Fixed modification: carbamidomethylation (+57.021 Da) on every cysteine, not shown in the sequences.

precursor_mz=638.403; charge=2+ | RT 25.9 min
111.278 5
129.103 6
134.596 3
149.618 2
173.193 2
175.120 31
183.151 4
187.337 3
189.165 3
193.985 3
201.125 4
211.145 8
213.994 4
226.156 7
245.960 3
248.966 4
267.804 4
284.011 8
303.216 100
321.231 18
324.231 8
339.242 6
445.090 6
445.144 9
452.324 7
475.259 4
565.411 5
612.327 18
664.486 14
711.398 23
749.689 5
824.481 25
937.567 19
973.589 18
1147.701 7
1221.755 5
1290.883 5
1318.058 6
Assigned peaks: 175.120 is y1 +R, 303.216 is y2 +K, 612.327 is y5 +HGD, 711.398 is y6 +V, 824.481 is y7 +L, 937.567 is y8 +L, 1147.701 is y10 +PI, 226.156 is b2 +KP, 339.242 is b3 +I, 452.324 is b4 +L, 565.411 is b5 +L, 664.486 is b6 +V, 973.589 is b9 +HGD, 321.231 is b3-H2O, 324.231 is b6-NH3++, 183.151 is internal PI-CO, 211.145 is internal PI
Best hit: KPILLVHGDKR
ID confidence: very high, 99%
Not ruled out: n/a
Monoisotopic mass: 1274.7823 Da
From protein: Tyrosyl-DNA phosphodiesterase 1 (TDP1, Q9NUW8)
Position in protein: 222-232
Taxon: Homo sapiens
Order taken from the database: H7-D9

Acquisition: The specimen is from Homo sapiens. The proteins were cleaved with trypsin. Note that fragmentation was by HCD.